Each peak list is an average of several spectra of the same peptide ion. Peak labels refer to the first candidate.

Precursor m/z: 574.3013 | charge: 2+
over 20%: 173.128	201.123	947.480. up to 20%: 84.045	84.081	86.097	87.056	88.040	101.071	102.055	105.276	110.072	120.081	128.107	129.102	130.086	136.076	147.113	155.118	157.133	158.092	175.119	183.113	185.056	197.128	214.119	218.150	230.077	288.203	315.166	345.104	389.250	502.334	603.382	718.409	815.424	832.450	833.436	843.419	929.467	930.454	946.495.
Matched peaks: y1+ (175.119) | y2+ (288.203) | y3+ (389.250) | y4+ (502.334) | y5+ (603.382) | y6+ (718.409) | y7+ (833.436) | y8+ (947.480) | b2+ (201.123) | b3+ (315.166) | y1-NH3+ (158.092) | y7-H2O+ (815.424) | y8-H2O+ (929.467) | y8-NH3+ (930.454) | b2-H2O+ (183.113) | a2+ (173.128) | internal-VN (214.119) | internal-NN[+0.9840] (230.077) | internal-NN[+0.9840]D (345.104) | immonium L/I (86.097) | immonium N (87.056) | immonium D (88.040)
Likeliest peptide: TVNN[+0.9840]DTLTIR (prob. 0.65); else TVN[+0.9840]NDTLTIR (prob. 0.35)
The doubt is over which residue is modified.
Protein match: Antigen 43 (flu, P39180)
Protein's organism: Escherichia coli

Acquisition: The sample analysed here came from Escherichia coli. Fragmentation by HCD.